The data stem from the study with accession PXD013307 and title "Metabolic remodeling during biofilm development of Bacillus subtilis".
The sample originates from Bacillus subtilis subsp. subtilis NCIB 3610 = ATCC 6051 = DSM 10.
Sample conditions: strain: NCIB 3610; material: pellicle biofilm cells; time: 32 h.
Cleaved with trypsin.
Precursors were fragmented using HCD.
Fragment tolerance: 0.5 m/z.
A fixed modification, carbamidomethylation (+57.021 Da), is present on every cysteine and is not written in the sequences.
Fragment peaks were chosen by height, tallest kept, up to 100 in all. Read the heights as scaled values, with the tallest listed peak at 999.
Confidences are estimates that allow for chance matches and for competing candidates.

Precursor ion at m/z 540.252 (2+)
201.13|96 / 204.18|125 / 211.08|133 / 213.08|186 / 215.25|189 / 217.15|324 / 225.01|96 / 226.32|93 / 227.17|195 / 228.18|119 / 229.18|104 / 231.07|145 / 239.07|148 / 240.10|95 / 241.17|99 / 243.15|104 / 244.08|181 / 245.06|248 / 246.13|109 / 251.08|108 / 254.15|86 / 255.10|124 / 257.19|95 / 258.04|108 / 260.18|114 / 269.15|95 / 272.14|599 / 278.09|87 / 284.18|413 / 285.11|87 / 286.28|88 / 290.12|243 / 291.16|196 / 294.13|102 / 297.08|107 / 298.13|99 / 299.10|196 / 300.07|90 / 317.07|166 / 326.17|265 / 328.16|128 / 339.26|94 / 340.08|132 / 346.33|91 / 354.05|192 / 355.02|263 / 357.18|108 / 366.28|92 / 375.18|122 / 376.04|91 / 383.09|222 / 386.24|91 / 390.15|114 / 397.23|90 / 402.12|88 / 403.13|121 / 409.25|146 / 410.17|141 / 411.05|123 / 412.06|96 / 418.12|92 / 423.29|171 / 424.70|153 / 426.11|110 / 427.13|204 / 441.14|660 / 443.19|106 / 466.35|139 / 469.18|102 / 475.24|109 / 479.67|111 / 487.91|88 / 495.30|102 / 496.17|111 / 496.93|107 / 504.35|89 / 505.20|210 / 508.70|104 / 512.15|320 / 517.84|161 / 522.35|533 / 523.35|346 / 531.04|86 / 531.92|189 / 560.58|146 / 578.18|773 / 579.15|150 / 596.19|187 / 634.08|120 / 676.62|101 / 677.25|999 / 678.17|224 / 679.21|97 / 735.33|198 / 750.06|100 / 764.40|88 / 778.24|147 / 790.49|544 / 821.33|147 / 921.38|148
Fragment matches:
272.14: b(3)-H2O+
290.12: b(3)+ or y(2)+
403.13: b(4)+
418.12: y(3)+
512.15: y(8)++
578.18: y(4)+
579.15: y(4)+ M+1
677.25: y(5)+
678.17: y(5)+ M+1
790.49: y(6)+
921.38: y(7)+
Assignment: GTMLVCQDR, very strong, 99%
Mods: only the fixed ones
Bond coverage: 6 of 8
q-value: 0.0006
Protein: DNA topoisomerase 3 (topB, P96583)
Stretches of unproven order: Q7-R9